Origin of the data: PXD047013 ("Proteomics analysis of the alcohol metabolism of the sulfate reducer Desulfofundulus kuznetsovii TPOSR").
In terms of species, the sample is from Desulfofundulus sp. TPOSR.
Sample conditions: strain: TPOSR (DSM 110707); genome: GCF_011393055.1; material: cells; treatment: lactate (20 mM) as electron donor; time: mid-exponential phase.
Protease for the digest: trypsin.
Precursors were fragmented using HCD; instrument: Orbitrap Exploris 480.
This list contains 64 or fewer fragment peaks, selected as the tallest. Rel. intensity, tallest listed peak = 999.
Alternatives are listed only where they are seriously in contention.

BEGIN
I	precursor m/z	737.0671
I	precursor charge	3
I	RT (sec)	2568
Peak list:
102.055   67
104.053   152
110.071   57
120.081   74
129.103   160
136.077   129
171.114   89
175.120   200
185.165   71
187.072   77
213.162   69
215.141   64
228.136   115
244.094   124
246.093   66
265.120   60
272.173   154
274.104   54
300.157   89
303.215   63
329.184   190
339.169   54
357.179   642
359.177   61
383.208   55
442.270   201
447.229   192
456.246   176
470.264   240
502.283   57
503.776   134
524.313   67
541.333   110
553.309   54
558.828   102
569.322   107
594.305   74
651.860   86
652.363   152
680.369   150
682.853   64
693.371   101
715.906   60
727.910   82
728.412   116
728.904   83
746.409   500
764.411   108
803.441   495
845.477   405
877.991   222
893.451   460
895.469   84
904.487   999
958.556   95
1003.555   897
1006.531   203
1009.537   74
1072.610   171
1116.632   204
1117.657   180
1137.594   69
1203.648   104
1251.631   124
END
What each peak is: 746.409 [y7], 845.477 [y8], 958.556 [y9], 1072.610 [y10], 1203.648 [y11], 383.208 [b3], 594.305 [b5], 693.371 [b6], 764.411 [b7], 893.451 [b8], 447.229 [b8^2], 1006.531 [b9], 503.776 [b9^2], 1137.594 [b10], 1251.631 [b11], 682.853 [b12^2], 129.103 [y1-H2O], 728.412 [y7-H2O], 300.157 [int. VAE], 359.177 [int. IMN], 102.055 [E immonium], 104.053 [M immonium]
Matches:
- RPEPNVAEIMNIVGDIEGKK	90%
Elemental formula: C95H161N27O31S
Monoisotopic mass: 2208.1573 Da
Explained intensity: 33%
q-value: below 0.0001
From protein: Ribose-phosphate pyrophosphokinase (prs, A0A1M6CUL5)
Position in protein: 218-237
Residues the ladder does not order: R1-E3, P4-N5, G14-K20